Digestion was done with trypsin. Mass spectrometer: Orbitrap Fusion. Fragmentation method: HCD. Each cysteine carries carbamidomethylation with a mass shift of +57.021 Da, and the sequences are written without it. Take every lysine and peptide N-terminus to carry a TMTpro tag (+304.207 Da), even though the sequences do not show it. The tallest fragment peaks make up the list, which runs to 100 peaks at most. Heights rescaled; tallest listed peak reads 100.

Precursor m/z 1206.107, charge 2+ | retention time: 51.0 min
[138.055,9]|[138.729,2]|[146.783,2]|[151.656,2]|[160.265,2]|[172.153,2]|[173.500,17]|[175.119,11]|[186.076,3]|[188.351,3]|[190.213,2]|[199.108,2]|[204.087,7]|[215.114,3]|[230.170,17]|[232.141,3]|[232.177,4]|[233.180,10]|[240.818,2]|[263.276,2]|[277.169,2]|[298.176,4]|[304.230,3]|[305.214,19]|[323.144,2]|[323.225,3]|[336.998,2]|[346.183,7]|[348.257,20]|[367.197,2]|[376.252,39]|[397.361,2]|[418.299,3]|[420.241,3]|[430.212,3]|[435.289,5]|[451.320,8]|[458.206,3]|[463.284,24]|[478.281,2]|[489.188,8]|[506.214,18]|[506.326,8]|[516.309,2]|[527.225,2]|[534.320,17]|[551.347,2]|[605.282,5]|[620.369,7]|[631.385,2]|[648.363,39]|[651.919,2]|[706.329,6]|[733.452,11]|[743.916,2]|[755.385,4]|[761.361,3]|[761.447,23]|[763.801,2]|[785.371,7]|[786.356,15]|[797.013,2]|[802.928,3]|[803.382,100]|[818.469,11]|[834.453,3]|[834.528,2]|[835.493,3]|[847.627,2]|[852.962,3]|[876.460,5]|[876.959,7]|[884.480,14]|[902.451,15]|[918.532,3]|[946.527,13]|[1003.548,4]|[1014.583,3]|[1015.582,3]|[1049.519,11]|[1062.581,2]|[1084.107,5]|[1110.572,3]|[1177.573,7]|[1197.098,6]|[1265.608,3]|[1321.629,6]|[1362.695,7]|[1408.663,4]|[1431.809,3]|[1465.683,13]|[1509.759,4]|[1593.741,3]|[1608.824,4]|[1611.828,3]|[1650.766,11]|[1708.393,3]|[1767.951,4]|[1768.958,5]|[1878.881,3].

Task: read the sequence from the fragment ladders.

The precursor, m/z 1206.107 with charge state 2+, has neutral mass 2410.199 Da.

y-ion ladder, read starting at the C-terminus, from H2O plus a proton (19.018):
y1 175.119: +156.101 = R
y2 232.141: +57.022 = G
y3 346.183: +114.042 = N
y4 506.214: +160.031 = C(+57.02)
y5 605.282: +99.068 = V
y6 706.329: +101.047 = T
y7 803.382: +97.053 = P
y8 902.451: +99.069 = V
y9 1049.519: +147.068 = F
y10 1177.573: +128.054 = Q
y12 1321.629: +144.056 = maybe G + S; order not shown
y13 1408.663: +87.034 = S
y14 1465.683: +57.020 = G
y15 1593.741: +128.058 = Q
y16 1650.766: +57.025 = G
From the final y ion to the whole peptide (MH+): 760.44 = residues left unassigned

From a start of one proton (1.007), the b ions read from the N-terminal end:
b1 376.252: +375.245 = A with the terminal +304.21
b2 463.284: +87.032 = S
b3 534.320: +71.036 = A
b4 648.363: +114.043 = N
b5 761.447: +113.084 = L/I
b6 818.469: +57.022 = G
b7 946.527: +128.058 = Q
b8 1003.548: +57.021 = G
b(n) 1362.695: +359.147 = residues left unassigned
b(n) 1509.759: +147.064 = F
b(n) 1608.824: +99.065 = V

Reading, N- to C-terminus: ASANLGQGS<gap 144.056>QFVPTVCNGR (unresolved stretches are given as masses). Read L as L or I.

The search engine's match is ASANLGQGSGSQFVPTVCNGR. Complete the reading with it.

144.056 = GS (calculated 144.053)
Its calculated mass is 2410.198 Da, and the precursor gives 2410.199.

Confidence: 0.99
Fragment assignments:
y1+	175.119
int PT	199.108
y2-NH3+	215.114
y2+	232.141
int VPT	298.176
intact tag	305.214
y3+	346.183
a1+	348.257
b1+	376.252
a2+	435.289
int PTVC	458.206
b2+	463.284
y4-NH3+	489.188
y4+	506.214
a3+	506.326
b3-H2O+	516.309
b3+	534.320
y5+	605.282
a4+	620.369
b4+	648.363
y6+	706.329
a5+	733.452
b5+	761.447
y7-H2O+	785.371
y7-NH3+	786.356
y7+	803.382
b6+	818.469
y8+	902.451
a7+	918.532
b7+	946.527
b8+	1003.548
y9+	1049.519
y10+	1177.573
precursor-H2O++	1197.098
y12+	1321.629
b12+	1362.695
y13+	1408.663
y14+	1465.683
b13+	1509.759
y15+	1593.741
b14+	1608.824
y16+	1650.766